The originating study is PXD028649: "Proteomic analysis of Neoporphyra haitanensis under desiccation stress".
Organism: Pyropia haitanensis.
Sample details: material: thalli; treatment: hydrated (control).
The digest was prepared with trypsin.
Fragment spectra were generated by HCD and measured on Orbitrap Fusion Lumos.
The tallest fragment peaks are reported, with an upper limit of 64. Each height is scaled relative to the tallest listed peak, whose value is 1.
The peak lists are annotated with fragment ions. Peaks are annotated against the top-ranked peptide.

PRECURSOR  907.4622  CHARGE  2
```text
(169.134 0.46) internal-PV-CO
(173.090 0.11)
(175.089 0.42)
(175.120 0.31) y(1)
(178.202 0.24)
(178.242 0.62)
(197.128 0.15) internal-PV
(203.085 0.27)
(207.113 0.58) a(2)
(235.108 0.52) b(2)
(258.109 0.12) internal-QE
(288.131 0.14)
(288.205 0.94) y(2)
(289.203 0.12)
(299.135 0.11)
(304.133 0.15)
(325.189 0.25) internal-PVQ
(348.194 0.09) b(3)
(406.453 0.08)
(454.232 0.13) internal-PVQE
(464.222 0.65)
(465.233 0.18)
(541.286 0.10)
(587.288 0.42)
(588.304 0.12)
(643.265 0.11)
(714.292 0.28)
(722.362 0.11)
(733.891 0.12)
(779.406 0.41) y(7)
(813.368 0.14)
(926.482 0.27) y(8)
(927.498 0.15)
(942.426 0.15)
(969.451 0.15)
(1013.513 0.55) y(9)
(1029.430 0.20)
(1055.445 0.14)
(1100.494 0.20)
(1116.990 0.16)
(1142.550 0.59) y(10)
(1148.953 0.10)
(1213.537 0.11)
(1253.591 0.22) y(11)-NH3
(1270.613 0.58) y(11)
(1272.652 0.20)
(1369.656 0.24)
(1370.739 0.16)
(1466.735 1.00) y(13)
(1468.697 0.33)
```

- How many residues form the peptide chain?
  16 residues in total.

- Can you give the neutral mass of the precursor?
  1812.910 Da, calculated as (m/z − 1.00728) × 2.

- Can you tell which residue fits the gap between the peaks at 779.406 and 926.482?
  The distance between the peaks is 147.076, which fits the residue mass of phenylalanine (F), 147.068.

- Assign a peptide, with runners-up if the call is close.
  AYLPVQESFGFTADLR 99%

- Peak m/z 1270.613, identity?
  The ion at m/z 1270.613 is y(11), corresponding to the last 11 residues (QESFGFTADLR), charge 1+.

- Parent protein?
  Uncharacterized protein (I4F81_010933, A0ACC3CFA3, Pyropia yezoensis), residues 768 to 783; the same sequence is also encoded elsewhere (other genes: 1).